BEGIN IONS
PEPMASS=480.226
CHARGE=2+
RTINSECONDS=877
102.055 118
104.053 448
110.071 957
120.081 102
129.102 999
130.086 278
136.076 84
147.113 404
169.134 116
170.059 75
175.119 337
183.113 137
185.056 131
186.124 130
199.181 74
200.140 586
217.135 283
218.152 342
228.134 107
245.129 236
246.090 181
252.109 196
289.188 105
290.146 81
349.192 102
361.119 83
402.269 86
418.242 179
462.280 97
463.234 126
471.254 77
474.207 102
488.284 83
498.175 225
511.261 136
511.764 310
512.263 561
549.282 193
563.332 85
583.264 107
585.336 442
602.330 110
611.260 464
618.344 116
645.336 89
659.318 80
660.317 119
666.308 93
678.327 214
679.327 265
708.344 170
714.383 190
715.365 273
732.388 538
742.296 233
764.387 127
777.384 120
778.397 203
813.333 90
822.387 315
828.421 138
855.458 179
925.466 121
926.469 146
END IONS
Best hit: HNMDLMAK
Est. probability: 99%
PTMs: none
Chemical formula: C39H66N12O12S2
Monoisotopic mass: 958.4365 Da
Matched intensity: 44%
Bond coverage: 6 of 7
Species: Cellulophaga lytica
Measured neutral mass: 958.437 Da
Order taken from the database: M3-D4
What each peak is: immonium M 104.053; immonium H 110.071; y1-H2O 129.102; y1-NH3 130.086; y1 147.113; y2-H2O 200.140; y2 218.152; b2 252.109; y3 349.192; int(NMD) 361.119; y4 462.280; b4 498.175; a5 583.264; b5 611.260; y6 708.344; b6 742.296; b7 813.333; y7 822.387
Apparently also in the isolation window: DNGKPFVEMKDR [z=3] - y1 175.119; y2 290.146; y3 418.242; y4 549.282; b6 659.318; y5 678.327

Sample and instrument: The study covers Cellulophaga lytica and Pseudosulfitobacter pseudonitzschiae. Conditions of this sample: material: cells from agar colonies; medium: RMAR agar (1.2% agar). The protein sample was treated with trypsin for digestion. Fragment spectra were generated by HCD and measured on Orbitrap Exploris 480.